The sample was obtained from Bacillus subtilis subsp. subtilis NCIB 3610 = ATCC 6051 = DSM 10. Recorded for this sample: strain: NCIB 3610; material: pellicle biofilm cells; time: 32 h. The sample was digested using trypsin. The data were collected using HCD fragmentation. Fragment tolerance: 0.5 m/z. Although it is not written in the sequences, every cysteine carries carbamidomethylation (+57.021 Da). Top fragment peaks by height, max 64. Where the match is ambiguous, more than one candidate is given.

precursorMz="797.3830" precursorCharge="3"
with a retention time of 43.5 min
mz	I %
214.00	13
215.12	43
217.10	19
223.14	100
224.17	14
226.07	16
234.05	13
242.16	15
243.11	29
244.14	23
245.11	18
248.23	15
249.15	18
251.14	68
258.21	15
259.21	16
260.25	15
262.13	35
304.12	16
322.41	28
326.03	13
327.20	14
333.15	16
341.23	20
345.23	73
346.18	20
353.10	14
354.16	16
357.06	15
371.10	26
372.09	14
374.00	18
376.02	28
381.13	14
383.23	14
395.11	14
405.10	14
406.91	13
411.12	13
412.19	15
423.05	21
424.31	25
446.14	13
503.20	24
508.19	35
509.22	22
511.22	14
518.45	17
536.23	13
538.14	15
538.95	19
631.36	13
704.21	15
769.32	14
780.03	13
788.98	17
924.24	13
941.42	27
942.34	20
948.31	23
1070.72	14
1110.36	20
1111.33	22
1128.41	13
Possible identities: {"HLALTAYEHQDYPFEELADK": "98%"}
PTMs: none
Molecular formula: C109H156N26O35
Error: +1.9 ppm
Share of listed intensity explained: 25%
Bond coverage: 8 of 19
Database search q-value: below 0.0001
Species: Bacillus subtilis
Observed mass: 2389.127 Da
Labelled peaks:
ion	m/z
a2	223.14
b2	251.14
y2	262.13
y8	948.31
y9	1111.33
b3-18 or b6^2	304.12
y3	333.15
y6	704.21
y18^2	1070.72
y4	446.14
b5	536.23